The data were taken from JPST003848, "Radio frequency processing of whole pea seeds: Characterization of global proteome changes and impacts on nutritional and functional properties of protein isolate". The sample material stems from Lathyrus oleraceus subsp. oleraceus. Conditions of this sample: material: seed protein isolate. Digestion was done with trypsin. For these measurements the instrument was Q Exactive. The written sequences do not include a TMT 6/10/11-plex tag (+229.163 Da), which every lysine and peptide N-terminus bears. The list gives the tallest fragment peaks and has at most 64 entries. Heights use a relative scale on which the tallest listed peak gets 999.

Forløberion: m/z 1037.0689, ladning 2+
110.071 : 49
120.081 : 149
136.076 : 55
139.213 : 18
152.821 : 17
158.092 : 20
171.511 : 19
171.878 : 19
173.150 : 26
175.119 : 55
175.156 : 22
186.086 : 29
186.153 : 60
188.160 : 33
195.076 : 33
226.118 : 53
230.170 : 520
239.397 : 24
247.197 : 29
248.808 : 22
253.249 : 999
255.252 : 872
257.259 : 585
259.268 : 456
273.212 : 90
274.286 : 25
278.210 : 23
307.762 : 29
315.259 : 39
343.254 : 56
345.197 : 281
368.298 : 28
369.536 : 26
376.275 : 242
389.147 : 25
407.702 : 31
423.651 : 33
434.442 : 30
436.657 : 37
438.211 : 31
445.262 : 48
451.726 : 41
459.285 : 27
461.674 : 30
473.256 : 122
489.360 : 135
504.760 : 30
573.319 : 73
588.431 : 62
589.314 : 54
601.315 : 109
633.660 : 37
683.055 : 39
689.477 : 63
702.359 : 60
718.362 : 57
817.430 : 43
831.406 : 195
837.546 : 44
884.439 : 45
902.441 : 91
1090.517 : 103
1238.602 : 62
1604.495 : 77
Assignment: DQQTEATSFFTVIK
ID confidence: firm
Modifications: only the fixed ones | Chemical formula: C88[13C]8H151N19[15N]2O29 | Monoisotopic mass: 2072.1196 Da | Error: +1.8 ppm | Matched intensity: 34% | Bonds covered: 11 of 13 | Taxon: Pisum sativum | Residues the ladder does not order: T7-S8
Interpreted peaks:
230.170,tag ion
345.197,b1
376.275,y1
831.406,b5
120.081,F immonium
489.360,y2
473.256,b2
601.315,b3
1090.517,b8
902.441,b6
573.319,a3
689.477,y4
588.431,y3
702.359,b4
445.262,a2
884.439,b6-18